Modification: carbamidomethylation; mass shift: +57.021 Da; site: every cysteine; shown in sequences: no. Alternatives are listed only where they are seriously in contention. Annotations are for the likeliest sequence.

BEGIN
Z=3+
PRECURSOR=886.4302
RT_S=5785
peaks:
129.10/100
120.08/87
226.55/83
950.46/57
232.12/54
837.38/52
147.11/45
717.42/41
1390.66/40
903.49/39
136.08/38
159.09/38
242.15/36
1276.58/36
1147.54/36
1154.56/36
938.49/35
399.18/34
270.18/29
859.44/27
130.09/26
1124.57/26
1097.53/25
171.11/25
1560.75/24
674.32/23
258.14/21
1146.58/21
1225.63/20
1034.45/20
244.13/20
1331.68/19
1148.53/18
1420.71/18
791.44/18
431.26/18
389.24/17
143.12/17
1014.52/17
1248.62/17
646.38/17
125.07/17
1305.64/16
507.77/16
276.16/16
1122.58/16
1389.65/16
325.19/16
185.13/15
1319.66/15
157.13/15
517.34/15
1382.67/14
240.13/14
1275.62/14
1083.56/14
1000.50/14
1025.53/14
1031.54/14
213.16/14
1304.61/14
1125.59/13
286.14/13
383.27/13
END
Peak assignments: 147.11 = y_1 +K, 276.16 = y_2 +E, 389.24 = y_3 +I, 517.34 = y_4 +K, 646.38 = y_5 +E, 717.42 = y_6 +A, 903.49 = y_7 +W, 1031.54 = y_8 +Q, 1146.58 = y_9 +D, 1275.62 = y_10 +E, 1390.66 = y_11 +D, 1560.75 = y_13 +GL, 244.13 = b_2 +KD, 674.32 = b_6, 837.38 = b_7 +Y, 950.46 = b_8 +I, 1097.53 = b_9 +F, 1154.56 = b_10 +G, 1382.67 = b_12 +LD, 129.10 = y_1-H2O, 130.09 = y_1-NH3, 258.14 = y_2-H2O, 1014.52 = y_8-NH3, 507.77 = y_8-NH3²⁺, 143.12 = int(GL-CO), 171.11 = int(GL), 286.14 = int(DGL), 120.08 = immonium F, 136.08 = immonium Y, 159.09 = immonium W
Assignment: KDGLMEYIFGLDEDQWAEKIEK
Assignment confidence: 99%
Formula: C120H181N27O39S
Intensity explained: 54%
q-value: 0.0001
Taxon: Fervidobacterium pennivorans
Order taken from the database: K1-D2, G3-E6

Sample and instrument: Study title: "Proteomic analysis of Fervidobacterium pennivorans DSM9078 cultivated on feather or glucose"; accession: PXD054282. The analysed material came from Fervidobacterium pennivorans DSM 9078. Experimental condition: strain: DSM 9078; genome: CP003260. The protease used was trypsin. Acquisition instrument: Orbitrap Exploris 480.